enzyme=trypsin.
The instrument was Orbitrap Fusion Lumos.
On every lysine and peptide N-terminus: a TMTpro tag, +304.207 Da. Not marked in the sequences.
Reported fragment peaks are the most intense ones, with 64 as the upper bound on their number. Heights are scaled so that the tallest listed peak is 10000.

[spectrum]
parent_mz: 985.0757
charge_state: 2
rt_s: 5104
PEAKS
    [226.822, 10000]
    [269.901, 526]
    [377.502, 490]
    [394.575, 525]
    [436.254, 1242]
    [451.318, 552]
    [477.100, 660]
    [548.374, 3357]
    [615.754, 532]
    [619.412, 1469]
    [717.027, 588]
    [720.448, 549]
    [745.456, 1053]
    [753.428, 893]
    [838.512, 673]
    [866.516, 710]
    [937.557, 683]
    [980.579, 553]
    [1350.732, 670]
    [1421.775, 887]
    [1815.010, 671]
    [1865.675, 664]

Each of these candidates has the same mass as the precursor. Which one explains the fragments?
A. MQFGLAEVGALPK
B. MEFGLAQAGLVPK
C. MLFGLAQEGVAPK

C. Count of matched b and y ions: 4 for A, 4 for B and 9 for C.

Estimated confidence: confident, 99%
Peak annotations: 548.374 (y2); 619.412 (y3); 436.254 (b1); 753.428 (b4); 1421.775 (b11); 866.516 (b5); 937.557 (b6); 838.512 (a5); 1350.732 (b10); 451.318 (y1)